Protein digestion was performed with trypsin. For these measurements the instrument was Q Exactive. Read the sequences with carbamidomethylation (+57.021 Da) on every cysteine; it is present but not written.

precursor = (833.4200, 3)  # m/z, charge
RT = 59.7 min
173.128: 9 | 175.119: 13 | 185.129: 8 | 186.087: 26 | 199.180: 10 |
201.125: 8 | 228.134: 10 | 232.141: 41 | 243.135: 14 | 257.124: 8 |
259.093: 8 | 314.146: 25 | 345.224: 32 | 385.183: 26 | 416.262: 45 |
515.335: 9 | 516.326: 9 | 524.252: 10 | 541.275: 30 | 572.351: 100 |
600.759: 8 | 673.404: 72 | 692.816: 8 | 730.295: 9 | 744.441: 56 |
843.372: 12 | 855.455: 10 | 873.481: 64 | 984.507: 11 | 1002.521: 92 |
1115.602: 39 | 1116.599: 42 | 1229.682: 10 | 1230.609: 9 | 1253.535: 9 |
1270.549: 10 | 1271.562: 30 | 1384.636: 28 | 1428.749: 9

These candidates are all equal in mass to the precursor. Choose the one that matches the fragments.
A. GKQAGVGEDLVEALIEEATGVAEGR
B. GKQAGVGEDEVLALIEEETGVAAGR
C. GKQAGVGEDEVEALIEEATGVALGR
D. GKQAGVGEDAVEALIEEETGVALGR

C: GKQAGVGEDEVEALIEEATGVALGR. Series b and y, matched ions: 3 for A, 3 for B, 11 for C and 7 for D.

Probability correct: 0.90
Assigned peaks:
m/z 175.119: y(1)
m/z 232.141: y(2)
m/z 345.224: y(3)
m/z 416.262: y(4)
m/z 515.335: y(5)
m/z 572.351: y(6)
m/z 673.404: y(7)
m/z 744.441: y(8)
m/z 873.481: y(9)
m/z 1002.521: y(10)
m/z 1115.602: y(11)
m/z 984.507: y(10)-H2O
m/z 185.129: int. AL
m/z 228.134: int. AGV
m/z 243.135: int. IE
m/z 257.124: int. QAG
m/z 259.093: int. EE
m/z 1116.599: y(11) iso1